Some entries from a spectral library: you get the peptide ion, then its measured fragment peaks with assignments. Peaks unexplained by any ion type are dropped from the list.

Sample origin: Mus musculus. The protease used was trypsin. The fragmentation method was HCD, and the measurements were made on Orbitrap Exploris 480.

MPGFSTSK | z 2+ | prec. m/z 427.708
	120.081 ... 38 F immonium
	129.102 ... 20 y1-H2O
	130.086 ... 10 y1-NH3
	147.113 ... 22 y1
	201.106 ... 6 a2
	362.188 ... 100 y7++
	569.292 ... 7 y5
	626.315 ... 50 y6
	705.354 ... 6 y7-H2O
	723.368 ... 84 y7
Probability: 0.98

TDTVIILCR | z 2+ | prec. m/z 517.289
	175.119 ... 23 y1
	189.087 ... 16 a2
	217.083 ... 31 b2
	244.140 ... 6 y4-NH3++
	300.119 ... 27 b3-H2O
	318.129 ... 20 b3
	374.186 ... 7 y3-NH3
	391.214 ... 14 y3
	399.187 ... 12 b4-H2O
	458.258 ... 21 y8-NH3++
	504.295 ... 38 y4
	617.381 ... 100 y5
	716.447 ... 30 y6
	817.492 ... 38 y7
	932.527 ... 8 y8
Probability: 0.98

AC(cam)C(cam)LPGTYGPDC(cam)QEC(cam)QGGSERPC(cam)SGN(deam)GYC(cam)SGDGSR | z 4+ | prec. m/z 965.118
	133.043 ... 19 C(cam) immonium
	136.076 ... 9 Y immonium
	232.075 ... 21 b2
	246.126 ... 10 internal C(cam)L-CO
	274.123 ... 8 internal C(cam)L
	319.173 ... 34 y3
	392.106 ... 59 b3
	419.192 ... 9 internal PGTY
	477.197 ... 15 a4
	505.189 ... 35 b4
	738.279 ... 18 y7
	760.313 ... 17 b7
	815.820 ... 9 y15++
	880.344 ... 9 y16++
	895.382 ... 8 a8
	905.363 ... 11 b8-H2O
	923.382 ... 24 b8
	952.365 ... 35 y18++
	958.371 ... 49 y9
	979.036 ... 42 y27+++
	980.384 ... 28 b9
	980.884 ... 80 y19++
	1033.390 ... 23 y28+++
	1044.911 ... 33 y20++
	1112.422 ... 13 y11-H2O
	1118.427 ... 100 y31+++
	1124.934 ... 45 y21++
	1180.937 ... 10 y22-NH3++
	1189.443 ... 37 y22++
	1199.453 ... 11 y12-H2O
	1333.504 ... 13 y24++
	1439.526 ... 16 y26++
	1468.042 ... 11 y27++
	1468.543 ... 22 y27++ iso1
	1474.541 ... 9 y14
Probability: 0.95

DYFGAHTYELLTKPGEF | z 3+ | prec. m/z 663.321
	110.071 ... 20 H immonium
	120.081 ... 71 F immonium
	136.076 ... 37 Y immonium
	166.087 ... 7 y1
	215.140 ... 7 internal LT
	251.103 ... 100 a2
	277.119 ... 6 y2-H2O
	279.098 ... 19 b2
	284.126 ... 10 internal PGE
	449.203 ... 51 y4
	577.301 ... 14 y5
	678.347 ... 30 y6
	717.865 ... 8 y12++
	772.900 ... 8 y14-H2O++
	791.428 ... 23 y7
	846.419 ... 8 y15-H2O++
	855.431 ... 32 y15++
	904.515 ... 10 y8
	1033.544 ... 8 y9
	1084.438 ... 25 b9
Probability: 0.99

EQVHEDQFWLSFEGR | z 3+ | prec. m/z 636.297
	110.071 ... 13 H immonium
	120.081 ... 41 F immonium
	159.092 ... 85 W immonium
	173.129 ... 4 internal LS-CO
	175.119 ... 5 y1
	201.125 ... 3 internal LS
	232.141 ... 11 y2
	240.099 ... 3 b2-H2O
	306.160 ... 3 internal FW-CO
	334.157 ... 4 internal FW
	361.186 ... 7 y3
	494.234 ... 4 b4
	508.251 ... 21 y4
	577.271 ... 4 y5-H2O
	591.258 ... 4 b9-H2O++
	595.284 ... 100 y5
	600.266 ... 4 b9++
	623.280 ... 4 b5
	690.352 ... 4 y6-H2O
	691.340 ... 3 y6-NH3
	708.368 ... 74 y6
	720.297 ... 6 b6-H2O
	738.308 ... 7 b6
	838.365 ... 3 b13++
	848.343 ... 10 b7-H2O
	866.363 ... 26 b7
	894.442 ... 18 y7
	985.443 ... 7 a8
	995.420 ... 13 b8-H2O
	1013.434 ... 42 b8
	1041.522 ... 3 y8
	1171.521 ... 3 a9
	1199.513 ... 9 b9
Probability: 0.99

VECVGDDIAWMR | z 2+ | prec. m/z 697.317
	159.092 ... 9 W immonium
	175.091 ... 8 internal CV-CO
	175.119 ... 20 y1
	201.124 ... 59 a2
	203.086 ... 6 internal CV
	229.119 ... 66 b2
	233.060 ... 7 internal EC
	306.160 ... 9 y2
	332.128 ... 43 b3
	492.241 ... 12 y3
	563.276 ... 22 y4
	676.362 ... 21 y5
	791.386 ... 21 y6
	906.422 ... 28 y7
	963.437 ... 100 y8
	1062.516 ... 26 y9
	1165.515 ... 88 y10
	1294.568 ... 10 y11
Probability: 0.99